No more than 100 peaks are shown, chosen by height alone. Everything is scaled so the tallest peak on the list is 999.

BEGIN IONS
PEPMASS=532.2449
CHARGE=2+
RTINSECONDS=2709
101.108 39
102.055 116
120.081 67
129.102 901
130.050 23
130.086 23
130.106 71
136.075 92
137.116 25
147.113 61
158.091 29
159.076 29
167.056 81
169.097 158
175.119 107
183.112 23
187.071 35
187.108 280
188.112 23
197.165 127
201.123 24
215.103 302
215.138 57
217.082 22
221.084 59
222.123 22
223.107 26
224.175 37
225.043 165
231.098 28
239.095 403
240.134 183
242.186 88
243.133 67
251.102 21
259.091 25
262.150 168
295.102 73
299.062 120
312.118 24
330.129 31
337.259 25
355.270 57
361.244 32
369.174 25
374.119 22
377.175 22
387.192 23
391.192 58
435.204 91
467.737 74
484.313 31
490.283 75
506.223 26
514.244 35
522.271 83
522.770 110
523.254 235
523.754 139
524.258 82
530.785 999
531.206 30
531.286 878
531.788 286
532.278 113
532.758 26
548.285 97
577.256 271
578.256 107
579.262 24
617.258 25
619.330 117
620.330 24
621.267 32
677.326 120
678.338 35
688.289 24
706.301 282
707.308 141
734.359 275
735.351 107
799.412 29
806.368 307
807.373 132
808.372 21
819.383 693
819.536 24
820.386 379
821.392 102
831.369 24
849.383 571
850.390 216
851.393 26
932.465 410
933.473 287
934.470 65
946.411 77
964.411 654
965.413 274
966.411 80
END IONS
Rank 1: VDDN[Deamidated]EETIK (prob. 99%)
Theoretical neutral mass: 1062.4717 Da | Mass error: +3.3 ppm | Share of listed intensity explained: 32% | Bond coverage: 7 of 8 | Protein's organism: Homo sapiens | Residues whose order the peaks leave open: T7-I8
What each peak is: 101.108 imm. K, 102.055 imm. E, 129.102 y1-H2O, 130.086 y1-NH3, 130.106 y1-H2O+i, 147.113 y1, 187.108 a2, 188.112 a2+i, 215.103 b2, 242.186 y2-H2O, 312.118 b3-H2O, 330.129 b3, 361.244 y3, 374.119 internal N[Deamidated]EE, 490.283 y4, 619.330 y5, 620.330 y5+i, 734.359 y6, 831.369 y7-H2O, 849.383 y7, 850.390 y7+i, 851.393 y7+2i, 946.411 y8-H2O, 964.411 y8, 965.413 y8+i, 966.411 y8+2i

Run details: The sample under study is from Homo sapiens. Recorded for this sample: material: FFPE prostate tissue; extract: whole cell protein extract; method: super-SILAC spike-in, SAX fractionation, Q Exactive. Cleavage enzyme: trypsin. The data were collected using HCD fragmentation.